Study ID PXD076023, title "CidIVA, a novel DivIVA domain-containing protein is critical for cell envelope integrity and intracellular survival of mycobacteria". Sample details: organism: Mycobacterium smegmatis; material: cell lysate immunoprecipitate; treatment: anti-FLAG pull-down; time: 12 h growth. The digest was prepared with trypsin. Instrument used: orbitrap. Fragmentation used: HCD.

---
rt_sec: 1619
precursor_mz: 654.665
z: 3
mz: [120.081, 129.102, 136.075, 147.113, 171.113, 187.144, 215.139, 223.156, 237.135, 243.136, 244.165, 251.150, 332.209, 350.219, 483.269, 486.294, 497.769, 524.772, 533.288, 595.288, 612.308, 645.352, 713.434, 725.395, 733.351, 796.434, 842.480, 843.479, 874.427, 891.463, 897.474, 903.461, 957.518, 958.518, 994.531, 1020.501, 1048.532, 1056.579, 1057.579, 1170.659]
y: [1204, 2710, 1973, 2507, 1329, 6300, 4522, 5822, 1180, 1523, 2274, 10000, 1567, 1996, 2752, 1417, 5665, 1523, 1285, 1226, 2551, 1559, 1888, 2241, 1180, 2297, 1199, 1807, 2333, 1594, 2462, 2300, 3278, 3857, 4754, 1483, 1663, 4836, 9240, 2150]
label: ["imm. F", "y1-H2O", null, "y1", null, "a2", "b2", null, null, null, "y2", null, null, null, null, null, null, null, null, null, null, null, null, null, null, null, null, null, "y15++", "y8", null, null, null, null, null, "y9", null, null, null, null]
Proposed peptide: TLEENQKVEFEVGQSPK (90%)
Mods: none
Chemical formula: C85H136N22O31
Theoretical neutral mass: 1960.9742 Da
Intensity explained: 22%
Observed mass: 1960.973 Da
Order not shown by the fragments: T1-L2, E3-V8, F10-S15